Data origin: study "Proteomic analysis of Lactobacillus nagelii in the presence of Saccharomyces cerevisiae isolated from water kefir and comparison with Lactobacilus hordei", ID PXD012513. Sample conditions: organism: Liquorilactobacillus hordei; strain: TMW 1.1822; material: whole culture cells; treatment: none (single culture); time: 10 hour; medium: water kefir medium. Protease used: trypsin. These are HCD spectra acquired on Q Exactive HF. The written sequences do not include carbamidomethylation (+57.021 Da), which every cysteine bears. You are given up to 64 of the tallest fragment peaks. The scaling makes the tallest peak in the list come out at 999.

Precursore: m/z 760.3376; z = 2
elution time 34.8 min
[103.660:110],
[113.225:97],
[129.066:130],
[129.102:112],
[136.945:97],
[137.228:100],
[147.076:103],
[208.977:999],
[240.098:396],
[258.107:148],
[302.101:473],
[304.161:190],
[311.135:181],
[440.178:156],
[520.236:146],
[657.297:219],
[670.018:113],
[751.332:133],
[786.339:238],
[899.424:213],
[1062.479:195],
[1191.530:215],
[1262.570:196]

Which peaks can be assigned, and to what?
[(304.161, "y(2) +ER"), (520.236, "y(4) +SE"), (657.297, "y(5) +H"), (786.339, "y(6) +E"), (899.424, "y(7) +L"), (1062.479, "y(8) +Y"), (1191.530, "y(9) +E"), (1262.570, "y(10) +A"), (258.107, "b(2) +EQ"), (240.098, "b(2)-H2O"), (311.135, "b(3)-H2O"), (440.178, "b(4)-H2O"), (751.332, "precursor-H2O(2+)")]

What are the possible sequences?
1) EQAEYLEHSEER: 99%